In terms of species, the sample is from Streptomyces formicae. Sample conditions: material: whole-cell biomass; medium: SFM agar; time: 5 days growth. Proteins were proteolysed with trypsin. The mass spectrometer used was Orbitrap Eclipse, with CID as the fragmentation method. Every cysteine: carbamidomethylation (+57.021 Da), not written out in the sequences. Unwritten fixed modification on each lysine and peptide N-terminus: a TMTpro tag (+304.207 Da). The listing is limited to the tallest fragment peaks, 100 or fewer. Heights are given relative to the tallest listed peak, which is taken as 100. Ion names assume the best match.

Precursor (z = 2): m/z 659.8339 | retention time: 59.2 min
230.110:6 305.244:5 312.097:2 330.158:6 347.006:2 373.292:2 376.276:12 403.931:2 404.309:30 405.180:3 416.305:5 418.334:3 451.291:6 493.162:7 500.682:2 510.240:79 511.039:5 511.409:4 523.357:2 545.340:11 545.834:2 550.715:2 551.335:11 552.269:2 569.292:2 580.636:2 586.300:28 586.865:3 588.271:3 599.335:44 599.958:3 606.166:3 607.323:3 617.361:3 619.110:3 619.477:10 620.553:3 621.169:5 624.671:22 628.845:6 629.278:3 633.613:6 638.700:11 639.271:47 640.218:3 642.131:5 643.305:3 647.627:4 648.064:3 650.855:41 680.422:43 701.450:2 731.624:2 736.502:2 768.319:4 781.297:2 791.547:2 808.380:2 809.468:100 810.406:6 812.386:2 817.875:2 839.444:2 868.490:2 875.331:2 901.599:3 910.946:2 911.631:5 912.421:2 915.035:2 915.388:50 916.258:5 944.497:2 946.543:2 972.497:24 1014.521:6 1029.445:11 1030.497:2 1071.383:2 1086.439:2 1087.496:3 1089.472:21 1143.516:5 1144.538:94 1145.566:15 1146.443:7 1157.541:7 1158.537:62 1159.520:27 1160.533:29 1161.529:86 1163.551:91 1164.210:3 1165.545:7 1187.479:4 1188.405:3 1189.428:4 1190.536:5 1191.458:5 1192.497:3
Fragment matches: 510.240 (y4+), 639.271 (y5+), 768.319 (y6+), 915.388 (y7+), 551.335 (b2+), 809.468 (b4+), 972.497 (b5+), 1144.538 (b7+), 376.276 (a1+), 523.357 (a2+), 944.497 (a5+)
Proposed sequence: VFEEYGDR
Reliability: 99%
Calculated monoisotopic mass: 1317.6526 Da | Share of listed intensity explained: 34% | Bonds covered: 6 of 7 | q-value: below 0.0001